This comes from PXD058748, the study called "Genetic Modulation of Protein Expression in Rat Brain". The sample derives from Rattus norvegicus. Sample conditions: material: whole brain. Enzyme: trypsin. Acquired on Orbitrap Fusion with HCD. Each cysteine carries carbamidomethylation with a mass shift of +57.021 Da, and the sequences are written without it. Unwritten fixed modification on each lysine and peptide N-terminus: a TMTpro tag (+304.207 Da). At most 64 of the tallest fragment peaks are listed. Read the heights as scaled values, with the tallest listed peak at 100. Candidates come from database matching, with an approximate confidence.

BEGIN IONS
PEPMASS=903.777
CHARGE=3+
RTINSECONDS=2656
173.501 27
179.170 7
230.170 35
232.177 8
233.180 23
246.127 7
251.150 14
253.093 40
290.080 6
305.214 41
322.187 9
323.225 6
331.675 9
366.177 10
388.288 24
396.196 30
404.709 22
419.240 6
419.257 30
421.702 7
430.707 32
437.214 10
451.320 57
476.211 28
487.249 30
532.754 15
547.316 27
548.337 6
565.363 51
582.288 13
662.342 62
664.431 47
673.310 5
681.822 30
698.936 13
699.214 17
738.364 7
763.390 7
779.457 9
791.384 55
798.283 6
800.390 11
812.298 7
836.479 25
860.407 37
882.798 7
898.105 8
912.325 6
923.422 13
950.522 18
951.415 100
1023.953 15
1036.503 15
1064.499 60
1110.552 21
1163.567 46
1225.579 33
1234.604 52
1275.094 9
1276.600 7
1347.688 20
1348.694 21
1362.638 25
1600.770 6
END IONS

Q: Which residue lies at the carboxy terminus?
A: That is lysine (K).

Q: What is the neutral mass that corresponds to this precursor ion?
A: M = (m/z − 1.00728) × 3 = 2708.309 Da.

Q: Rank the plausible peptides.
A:
- NQDECIVALHDCNGDVNK, probability 0.99

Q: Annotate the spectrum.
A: 251.150: internal LH | 253.093: internal HD | 290.080: internal EC | 305.214: whole tag | 322.187: internal ALH | 366.177: internal LHD | 419.257: b1 | 437.214: internal ALHD | 451.320: y1 | 547.316: b2 | 548.337: y2-NH3 | 565.363: y2 | 662.342: b3 | 664.431: y3 | 673.310: y9-NH3++ | 681.822: y9++ | 738.364: y10++ | 763.390: a4 | 779.457: y4 | 791.384: b4 | 800.390: b11++ | 836.479: y5 | 898.105: parent-NH3+++ | 923.422: a5 | 950.522: y6 | 951.415: b5 | 1036.503: a6 | 1064.499: b6 | 1110.552: y7 | 1163.567: b7 | 1225.579: y8 | 1234.604: b8 | 1347.688: b9 | 1348.694: b9 isotope | 1362.638: y9

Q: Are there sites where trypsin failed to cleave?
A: Missed cleavages: none.

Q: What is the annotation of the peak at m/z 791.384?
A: Peak at m/z 791.384, assigned b4: the first 4 residues (NQDE), charge 1+.

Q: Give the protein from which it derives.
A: Ubiquitin-associated protein 2 (Ubap2, A0A0G2JYI7), residues 85 to 102.